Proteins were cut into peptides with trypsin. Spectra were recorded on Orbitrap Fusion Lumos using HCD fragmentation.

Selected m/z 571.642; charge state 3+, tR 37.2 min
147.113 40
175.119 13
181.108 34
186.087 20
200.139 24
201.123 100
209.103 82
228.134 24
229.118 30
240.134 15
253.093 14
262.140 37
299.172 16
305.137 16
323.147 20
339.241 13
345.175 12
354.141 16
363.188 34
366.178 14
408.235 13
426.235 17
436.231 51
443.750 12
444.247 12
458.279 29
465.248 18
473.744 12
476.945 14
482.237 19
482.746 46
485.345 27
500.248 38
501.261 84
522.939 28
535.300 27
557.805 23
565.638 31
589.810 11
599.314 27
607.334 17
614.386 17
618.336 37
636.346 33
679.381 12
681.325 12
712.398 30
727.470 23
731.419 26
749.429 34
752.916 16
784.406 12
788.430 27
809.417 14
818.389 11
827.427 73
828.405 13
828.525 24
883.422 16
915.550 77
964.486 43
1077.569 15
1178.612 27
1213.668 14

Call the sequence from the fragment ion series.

Neutral precursor mass: 1711.904 Da, from m/z 571.642 at charge 3+.

y series read C-terminus first; origin at water plus a proton (19.018):
y1 147.113: +128.095 = K
y2 262.140: +115.027 = D
y3 363.188: +101.048 = T
y4 500.248: +137.060 = H
y5 599.314: +99.066 = V
y6 712.398: +113.084 = L/I
y7 827.427: +115.029 = D
y8 964.486: +137.059 = H
y9 1077.569: +113.083 = L/I
y10 1178.612: +101.043 = T
Gap between the last y ion and the whole peptide (MH+): 534.30 = a gap, left open

Take a proton (1.007) as the start and read the b series from the N-terminus:
b2 209.103: +208.096 = a gap (could be A + H, in either order)
b3 323.147: +114.044 = N
b4 436.231: +113.084 = L/I
b5 535.300: +99.069 = V
b6 636.346: +101.046 = T
b7 749.429: +113.083 = L/I
b? 1213.668: +464.239 = a gap, left open

What the steps support is <gap 208.096>NLVTLHDLVHTDK; they leave the rest open. I and L are not distinguished.

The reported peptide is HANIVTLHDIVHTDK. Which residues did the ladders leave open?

208.096 Da is HA, whose residues add up to 208.096.
Its calculated mass is 1711.901 Da, and the precursor gives 1711.904.

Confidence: 0.99
Peak identities: 201.123 internal VT, 501.261 b9^2, 209.103 b2, 827.427 y7, 436.231 b4, 482.746 y8^2, 964.486 y8, 147.113 y1, 500.248 y4, 618.336 b6-H2O, 262.140 y2, 181.108 a2, 363.188 y3, 749.429 b7, 636.346 b6, 565.638 precursor-H2O^3, 712.398 y6, 535.300 b5, 788.430 y14^2, 1178.612 y10, 599.314 y5, 731.419 b7-H2O, 200.139 internal NI-CO, 228.134 internal NI, 557.805 b10^2, 186.087 internal AN, 323.147 b3, 482.237 y4-H2O, 465.248 internal HDIV, 607.334 b11^2, 305.137 b3-H2O, 354.141 internal HTD, 299.172 internal ANI, 752.916 y13^2, 1077.569 y9, 253.093 internal HD, 366.178 internal LHD, 809.417 y7-H2O, 1213.668 b11, 408.235 a4, 444.247 b8^2 isotope, 345.175 y3-H2O, 443.750 b8^2, 473.744 y8-H2O^2, 589.810 y10^2
Likely interfering peptide: DLSTIEPLKK, 2+, precursor 572.34. Ions: 229.118 b2, 485.345 y4, 614.386 y5, 727.470 y6, 828.525 y7, 915.550 y8